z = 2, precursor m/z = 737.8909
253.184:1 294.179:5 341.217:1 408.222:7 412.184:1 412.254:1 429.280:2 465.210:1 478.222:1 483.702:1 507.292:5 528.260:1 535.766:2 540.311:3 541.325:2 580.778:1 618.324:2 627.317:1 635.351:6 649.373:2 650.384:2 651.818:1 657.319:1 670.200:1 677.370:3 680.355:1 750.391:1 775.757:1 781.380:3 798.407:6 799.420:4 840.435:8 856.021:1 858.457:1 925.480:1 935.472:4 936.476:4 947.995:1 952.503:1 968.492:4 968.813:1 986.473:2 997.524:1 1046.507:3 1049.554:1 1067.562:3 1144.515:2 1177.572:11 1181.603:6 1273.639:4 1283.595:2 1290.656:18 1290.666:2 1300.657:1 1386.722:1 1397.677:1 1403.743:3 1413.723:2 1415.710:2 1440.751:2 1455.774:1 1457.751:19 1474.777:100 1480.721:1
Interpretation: ALLNQHYQVNFK (firm)
Mods: none; Formula: C68H103N19O18; Monoisotopic mass: 1473.7728 Da; Precursor mass error: -3.8 ppm; Protein: Bifunctional glutamate/proline--tRNA ligase (Eprs1, Q8CGC7); Protein's organism: Mus musculus
Fragment annotation: y2 = 294.18, int LLN = 341.22, y3 = 408.22, b4 = 412.25, y4 = 507.29, b5 = 540.31, y9-17(2+) = 580.78, y5-17 = 618.32, y5 = 635.35, a6 = 649.37, b6 = 677.37, y6-17 = 781.38, y6 = 798.41, b7 = 840.44, y7 = 935.47, y7 iso1 = 936.48, b8 = 968.49, y8-17 = 1046.51, b9-18 = 1049.55, b9 = 1067.56, y9 = 1177.57, b10 = 1181.60, y10-17 = 1273.64, y10 = 1290.66, y11-17 = 1386.72, y11 = 1403.74, parent = 1474.78

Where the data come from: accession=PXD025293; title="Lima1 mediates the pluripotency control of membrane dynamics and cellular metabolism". The material is from Mus musculus. Experimental condition: treatment: proximity-dependent biotinylation of Lima1 interactors; extract: anti-biotin antibody enrichment of biotinylated peptides. Digestion: trypsin. Measurements were performed with timsTOF Pro as the instrument. Fragment peaks have been charge-reduced to 1+ wherever their charge could be determined.